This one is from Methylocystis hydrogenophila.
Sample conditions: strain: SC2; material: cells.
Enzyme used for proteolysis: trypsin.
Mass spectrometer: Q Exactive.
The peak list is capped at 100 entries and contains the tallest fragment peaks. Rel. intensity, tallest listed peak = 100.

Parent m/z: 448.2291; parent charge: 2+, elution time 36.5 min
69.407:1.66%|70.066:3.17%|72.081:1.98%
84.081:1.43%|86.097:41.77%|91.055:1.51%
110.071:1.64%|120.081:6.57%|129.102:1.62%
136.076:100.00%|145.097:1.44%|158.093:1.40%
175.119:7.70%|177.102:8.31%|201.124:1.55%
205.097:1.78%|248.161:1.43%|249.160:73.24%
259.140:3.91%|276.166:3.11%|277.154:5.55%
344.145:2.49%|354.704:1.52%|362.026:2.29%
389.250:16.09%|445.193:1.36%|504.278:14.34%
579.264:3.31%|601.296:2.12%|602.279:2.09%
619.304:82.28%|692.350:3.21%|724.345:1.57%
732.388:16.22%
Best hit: YIDDLTR, 99%
Mods: none
Elemental formula: C39H62N10O14
Monoisotopic mass: 894.4447 Da
Error: -1.2 ppm
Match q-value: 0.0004
Marked peaks: 86.097 = imm L/I | 136.076 = imm Y | 158.093 = y1-NH3 | 175.119 = y1 | 249.160 = a2 | 276.166 = y2 | 277.154 = b2 | 344.145 = IDD internal | 389.250 = y3 | 445.193 = DDLT internal | 504.278 = y4 | 601.296 = y5-H2O | 602.279 = b5-H2O | 619.304 = y5 | 732.388 = y6